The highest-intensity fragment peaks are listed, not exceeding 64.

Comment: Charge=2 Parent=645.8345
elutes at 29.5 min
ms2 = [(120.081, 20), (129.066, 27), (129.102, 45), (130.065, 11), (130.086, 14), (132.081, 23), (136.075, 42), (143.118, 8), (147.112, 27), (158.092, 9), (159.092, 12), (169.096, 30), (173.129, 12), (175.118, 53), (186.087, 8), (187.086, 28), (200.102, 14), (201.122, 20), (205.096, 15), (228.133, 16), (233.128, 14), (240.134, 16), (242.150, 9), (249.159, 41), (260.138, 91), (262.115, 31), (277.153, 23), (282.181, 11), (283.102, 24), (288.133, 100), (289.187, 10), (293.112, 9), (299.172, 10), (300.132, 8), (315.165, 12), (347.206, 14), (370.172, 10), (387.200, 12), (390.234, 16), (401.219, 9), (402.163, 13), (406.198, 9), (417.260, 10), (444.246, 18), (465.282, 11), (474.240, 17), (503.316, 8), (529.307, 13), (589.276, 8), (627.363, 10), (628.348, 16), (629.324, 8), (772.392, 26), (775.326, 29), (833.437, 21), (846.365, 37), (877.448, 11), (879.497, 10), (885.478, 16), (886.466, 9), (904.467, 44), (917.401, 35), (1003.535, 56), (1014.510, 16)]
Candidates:
- TWVASNEIKDK | 0.99
Modified residues: none
Chemical formula: C57H91N15O19
Monoisotopic mass: 1289.6616 Da
Mass error: -5.5 ppm
Intensity explained: 35%
Backbone bonds with an ion: 6 of 10
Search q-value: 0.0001
Precursor neutral mass: 1289.654 Da
Order not shown by the fragments: T1-W2, S5-E7, K9-D10
Marked peaks: y(1)-H2O (129.102) | y(1)-NH3 (130.086) | y(1) (147.112) | imm W (159.092) | a(2) (260.138) | b(2) (288.133) | b(3) (387.200) | y(3) (390.234) | ASNE internal (402.163) | y(4) (503.316) | y(7) (833.437) | y(8)-H2O (886.466) | y(8) (904.467) | y(9) (1003.535)

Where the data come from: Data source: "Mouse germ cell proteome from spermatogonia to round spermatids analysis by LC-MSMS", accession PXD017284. Organism(s): Mus musculus. Proteins were cut into peptides with trypsin. Spectra were recorded on Q Exactive HF using HCD fragmentation.